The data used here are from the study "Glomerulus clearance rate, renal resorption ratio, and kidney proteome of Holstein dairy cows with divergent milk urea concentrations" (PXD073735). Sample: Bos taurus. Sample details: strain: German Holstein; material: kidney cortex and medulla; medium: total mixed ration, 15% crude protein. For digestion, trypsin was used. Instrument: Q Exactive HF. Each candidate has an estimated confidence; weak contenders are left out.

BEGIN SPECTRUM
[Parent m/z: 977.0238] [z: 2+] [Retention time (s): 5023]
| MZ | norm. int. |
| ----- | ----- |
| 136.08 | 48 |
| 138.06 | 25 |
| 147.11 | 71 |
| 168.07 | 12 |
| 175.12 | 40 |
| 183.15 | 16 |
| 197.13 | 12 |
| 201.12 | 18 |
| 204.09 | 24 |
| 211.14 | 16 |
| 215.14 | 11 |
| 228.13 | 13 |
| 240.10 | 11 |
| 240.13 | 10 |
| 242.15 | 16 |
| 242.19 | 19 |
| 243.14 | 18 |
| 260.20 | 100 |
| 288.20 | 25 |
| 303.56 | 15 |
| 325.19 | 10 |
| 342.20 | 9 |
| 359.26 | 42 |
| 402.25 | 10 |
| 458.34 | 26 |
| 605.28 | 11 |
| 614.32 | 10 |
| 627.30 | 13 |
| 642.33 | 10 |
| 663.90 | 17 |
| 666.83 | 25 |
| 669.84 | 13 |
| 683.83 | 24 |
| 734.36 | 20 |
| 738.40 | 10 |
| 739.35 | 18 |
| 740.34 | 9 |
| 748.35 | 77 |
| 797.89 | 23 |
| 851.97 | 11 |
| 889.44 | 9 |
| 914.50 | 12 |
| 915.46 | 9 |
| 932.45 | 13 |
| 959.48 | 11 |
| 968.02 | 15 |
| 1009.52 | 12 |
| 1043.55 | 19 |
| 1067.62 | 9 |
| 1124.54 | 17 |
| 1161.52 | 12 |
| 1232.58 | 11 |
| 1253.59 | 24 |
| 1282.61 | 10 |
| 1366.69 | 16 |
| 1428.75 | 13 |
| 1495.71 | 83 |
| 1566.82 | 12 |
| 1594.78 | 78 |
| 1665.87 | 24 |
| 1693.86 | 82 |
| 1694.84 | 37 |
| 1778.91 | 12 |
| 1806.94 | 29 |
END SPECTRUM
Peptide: YSNFDILRDELEVVLK (99%)
Mods: none; Chemical formula: C89H141N21O28; Calculated mass: 1952.0255 Da; Precursor mass error: +3.9 ppm; Explained intensity: 60%; Cleavages seen: 11 of 15; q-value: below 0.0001; Neutral mass: 1952.033 Da; Order not fixed by the main ion series: Y1-S2, N3-D5, L7-R8
Peak labels: y1 = 147.11; y2 = 260.20; y3 = 359.26; y4 = 458.34; y11(2+) = 663.90; y14(2+) = 851.97; b6 = 740.34; b8 = 1009.52; b9 = 1124.54; b10 = 1253.59; b10(2+) = 627.30; b11 = 1366.69; b11(2+) = 683.83; b12 = 1495.71; b12(2+) = 748.35; b13 = 1594.78; b13(2+) = 797.89; b14 = 1693.86; b15 = 1806.94; y2-18 = 242.19; b12-18(2+) = 739.35; precursor-18(2+) = 968.02; internal-EL-28 = 215.14; internal-EL = 243.14; internal-DIL = 342.20; immonium Y = 136.08